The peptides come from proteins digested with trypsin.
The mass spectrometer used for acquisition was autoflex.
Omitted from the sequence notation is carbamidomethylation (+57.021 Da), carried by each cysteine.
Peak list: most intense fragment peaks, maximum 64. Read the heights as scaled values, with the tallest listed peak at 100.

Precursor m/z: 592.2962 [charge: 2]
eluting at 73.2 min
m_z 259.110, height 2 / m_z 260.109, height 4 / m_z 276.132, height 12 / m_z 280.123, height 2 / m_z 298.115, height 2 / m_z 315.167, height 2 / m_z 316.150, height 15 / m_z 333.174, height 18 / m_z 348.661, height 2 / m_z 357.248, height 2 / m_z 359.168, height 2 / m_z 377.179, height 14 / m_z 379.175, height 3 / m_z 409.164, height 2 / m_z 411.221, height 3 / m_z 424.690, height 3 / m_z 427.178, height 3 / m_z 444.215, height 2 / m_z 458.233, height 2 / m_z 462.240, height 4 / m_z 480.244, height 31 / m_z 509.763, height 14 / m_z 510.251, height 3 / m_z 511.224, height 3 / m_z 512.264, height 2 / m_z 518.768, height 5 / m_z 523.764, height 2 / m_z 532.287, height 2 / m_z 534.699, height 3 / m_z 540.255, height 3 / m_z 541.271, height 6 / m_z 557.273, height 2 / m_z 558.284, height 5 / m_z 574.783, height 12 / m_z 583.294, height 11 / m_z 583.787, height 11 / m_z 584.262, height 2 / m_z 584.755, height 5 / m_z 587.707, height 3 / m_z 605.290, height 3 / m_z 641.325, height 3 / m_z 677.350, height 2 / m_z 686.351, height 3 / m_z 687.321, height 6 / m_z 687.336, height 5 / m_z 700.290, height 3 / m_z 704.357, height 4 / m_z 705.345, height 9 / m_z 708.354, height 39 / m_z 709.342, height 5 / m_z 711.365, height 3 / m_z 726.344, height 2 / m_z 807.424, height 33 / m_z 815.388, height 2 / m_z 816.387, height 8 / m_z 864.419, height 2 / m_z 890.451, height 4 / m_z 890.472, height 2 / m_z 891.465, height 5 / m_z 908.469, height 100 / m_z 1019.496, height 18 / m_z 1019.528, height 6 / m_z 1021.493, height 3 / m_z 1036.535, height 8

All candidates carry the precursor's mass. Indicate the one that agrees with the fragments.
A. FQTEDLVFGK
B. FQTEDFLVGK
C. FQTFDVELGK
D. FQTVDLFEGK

The answer is D, FQTVDLFEGK. b and y ion matches: 6 for A, 6 for B, 6 for C and 10 for D.

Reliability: 0.99
Ions assigned: 259.11 b2-NH3, 276.13 b2, 315.17 y3-H2O, 316.15 y3-NH3, 333.17 y3, 359.17 b3-H2O, 377.18 b3, 458.23 b4-H2O, 462.24 y4-H2O, 480.24 y4, 509.76 y9-H2O++, 510.25 y9-NH3++, 518.77 y9++, 583.29 precursor-H2O++, 583.79 precursor-NH3++, 686.35 b6-H2O, 687.34 b6-NH3, 704.36 b6, 708.35 y6, 807.42 y7, 890.47 y8-H2O, 908.47 y8, 1019.50 b9-H2O, 1036.54 y9